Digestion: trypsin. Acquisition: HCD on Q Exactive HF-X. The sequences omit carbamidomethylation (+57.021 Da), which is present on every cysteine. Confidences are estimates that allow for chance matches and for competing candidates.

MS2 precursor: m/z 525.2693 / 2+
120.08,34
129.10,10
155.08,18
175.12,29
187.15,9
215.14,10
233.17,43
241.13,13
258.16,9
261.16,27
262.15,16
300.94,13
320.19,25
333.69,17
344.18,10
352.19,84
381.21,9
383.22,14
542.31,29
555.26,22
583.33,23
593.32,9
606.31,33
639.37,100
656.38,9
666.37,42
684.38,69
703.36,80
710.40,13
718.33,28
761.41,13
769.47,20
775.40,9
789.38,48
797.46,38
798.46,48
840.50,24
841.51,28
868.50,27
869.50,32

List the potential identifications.
LFAYGDAHR
How sure: firm
Other contenders: -

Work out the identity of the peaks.
120.08,imm. F
175.12,y1
233.17,a2
261.16,b2
383.22,y3
555.26,y5
718.33,y6
789.38,y7

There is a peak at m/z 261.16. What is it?
The signal at m/z 261.16 is annotated b2: the first 2 residues (LF), charge 1+.

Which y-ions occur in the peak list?
y1, y3, y5, y6 and y7.

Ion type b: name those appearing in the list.
b2.